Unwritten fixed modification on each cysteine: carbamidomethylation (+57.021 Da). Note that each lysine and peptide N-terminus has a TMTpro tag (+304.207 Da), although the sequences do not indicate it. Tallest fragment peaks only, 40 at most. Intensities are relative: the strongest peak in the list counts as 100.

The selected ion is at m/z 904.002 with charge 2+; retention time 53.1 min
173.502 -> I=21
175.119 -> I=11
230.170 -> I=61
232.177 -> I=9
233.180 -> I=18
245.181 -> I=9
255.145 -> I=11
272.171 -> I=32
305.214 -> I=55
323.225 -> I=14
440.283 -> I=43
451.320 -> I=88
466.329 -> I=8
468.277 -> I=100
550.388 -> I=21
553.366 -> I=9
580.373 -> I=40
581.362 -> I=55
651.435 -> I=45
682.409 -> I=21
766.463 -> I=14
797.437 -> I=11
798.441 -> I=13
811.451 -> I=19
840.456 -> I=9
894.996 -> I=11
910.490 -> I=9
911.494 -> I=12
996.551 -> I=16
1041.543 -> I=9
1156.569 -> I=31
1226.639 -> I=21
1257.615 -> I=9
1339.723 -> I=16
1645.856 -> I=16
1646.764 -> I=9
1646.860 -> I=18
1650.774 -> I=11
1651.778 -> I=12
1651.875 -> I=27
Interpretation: YLTETEDTVK (high)
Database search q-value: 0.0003 | Source protein: Dedicator of cytokinesis 10 (Dock10, A0ABK0KZN9) | Residues: 353-362 | Taxon: Rattus norvegicus | Stretches of unproven order: T5-E6
Annotation: y1 = 451.320; y2 = 550.388; y3 = 651.435; y4 = 766.463; y6 = 996.551; y8 = 1226.639; y9 = 1339.723; b1 = 468.277; b2 = 581.362; b3 = 682.409; b4 = 811.451; b6 = 1041.543; b7 = 1156.569; b8 = 1257.615; a1 = 440.283; a2 = 553.366; prec-H2O^2+ = 894.996; whole tag = 305.214

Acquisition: The sample under study is from Rattus norvegicus. Conditions of this sample: material: whole brain. The proteins had been digested by trypsin. The mass spectrometer used was Orbitrap Fusion, with HCD as the fragmentation method.